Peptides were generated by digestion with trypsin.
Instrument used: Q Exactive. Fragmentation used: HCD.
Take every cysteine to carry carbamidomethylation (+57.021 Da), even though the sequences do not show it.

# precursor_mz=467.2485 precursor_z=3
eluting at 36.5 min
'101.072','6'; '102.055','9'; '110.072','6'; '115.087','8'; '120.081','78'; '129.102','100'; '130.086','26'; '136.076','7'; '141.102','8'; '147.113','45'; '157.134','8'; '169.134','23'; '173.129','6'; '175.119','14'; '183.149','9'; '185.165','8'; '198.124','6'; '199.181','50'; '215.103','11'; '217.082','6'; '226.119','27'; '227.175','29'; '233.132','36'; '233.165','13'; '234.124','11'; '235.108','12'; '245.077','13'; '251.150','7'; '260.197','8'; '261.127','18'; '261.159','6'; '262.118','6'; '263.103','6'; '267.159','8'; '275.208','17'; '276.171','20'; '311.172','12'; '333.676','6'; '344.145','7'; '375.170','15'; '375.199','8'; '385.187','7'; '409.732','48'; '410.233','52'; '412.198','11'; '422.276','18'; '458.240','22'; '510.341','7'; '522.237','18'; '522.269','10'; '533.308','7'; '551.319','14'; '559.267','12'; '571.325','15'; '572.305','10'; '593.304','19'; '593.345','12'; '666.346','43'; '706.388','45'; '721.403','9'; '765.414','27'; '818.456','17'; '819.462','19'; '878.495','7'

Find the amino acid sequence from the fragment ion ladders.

The uncharged mass of the precursor at m/z 467.2485 (3+) is 1398.724 Da.

The y ions, taken from the C-terminus, build up from water plus a proton (19.018):
y1 147.113: +128.095 = K
y2 275.208: +128.095 = K
y3 422.276: +147.068 = F
y4 551.319: +129.043 = E
y5 666.346: +115.027 = D
y6 765.414: +99.068 = V
y7 878.495: +113.081 = L/I
Going from the last y ion to the whole peptide (MH+): 521.24 = a gap, not read here

b ions in order from the N-terminus, measured from a proton (1.007):
b2 261.127: +260.120 = possibly L/I + M(+15.99), or P + Y (order not shown)
b3 375.170: +114.043 = N
b4 522.237: +147.067 = F

The steps fix [260.120]NFLVDEFKK, where a mass stands for residues that they leave open. Leu and Ile weigh the same, so both are written L.

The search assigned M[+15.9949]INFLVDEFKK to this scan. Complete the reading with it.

The gap of 260.120 is M[+15.9949]I, calculated 260.119.
Peptide mass: 1398.722 Da (calculated).

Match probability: 99%
Fragment ions: Imm-E at 102.055, Imm-F at 120.081, y1-H2O at 129.102, y1-NH3 at 130.086, y1 at 147.113, a2 at 233.132, b2 at 261.127, y4-H2O^2 at 267.159, y2 at 275.208, b3-CH4SO at 311.172, y5^2 at 333.676, VDE internal at 344.145, b3 at 375.170, y3 at 422.276, b4-CH4SO at 458.240, b4 at 522.237, y4-H2O at 533.308, y4 at 551.319, b5-CH4SO at 571.325, y5 at 666.346, y6 at 765.414, y7 at 878.495